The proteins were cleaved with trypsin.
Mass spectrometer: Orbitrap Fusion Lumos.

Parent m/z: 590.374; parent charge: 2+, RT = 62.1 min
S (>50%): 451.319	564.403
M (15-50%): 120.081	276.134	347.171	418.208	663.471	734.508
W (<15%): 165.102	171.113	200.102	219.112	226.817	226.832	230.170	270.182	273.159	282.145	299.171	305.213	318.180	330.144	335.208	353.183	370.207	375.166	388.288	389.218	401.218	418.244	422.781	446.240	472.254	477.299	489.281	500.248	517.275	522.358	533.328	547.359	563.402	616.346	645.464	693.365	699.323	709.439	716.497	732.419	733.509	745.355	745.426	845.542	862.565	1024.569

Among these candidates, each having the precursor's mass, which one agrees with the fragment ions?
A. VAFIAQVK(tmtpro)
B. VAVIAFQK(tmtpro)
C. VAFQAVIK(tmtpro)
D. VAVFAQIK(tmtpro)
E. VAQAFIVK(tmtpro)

VAFQAVIK(tmtpro), candidate C. b and y ions matched in the spectrum: 4 for A, 3 for B, 10 for C, 5 for D and 6 for E.

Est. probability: 99%
Fragment annotation: 564.403 is y2; 451.319 is y1; 663.471 is y3; 734.508 is y4; 276.134 is int FQ; 347.171 is int AFQ; 120.081 is Imm-F; 418.208 is int AFQA; 517.275 is b5; 171.113 is b2; 299.171 is int QAV; 845.542 is y5-17; 446.240 is b4; 318.180 is b3; 305.213 is tag ion; 862.565 is y5; 418.244 is a4; 200.102 is int QA; 219.112 is int AF; 489.281 is a5; 500.248 is b5-17; 616.346 is b6; 645.464 is y3-18; 716.497 is y4-18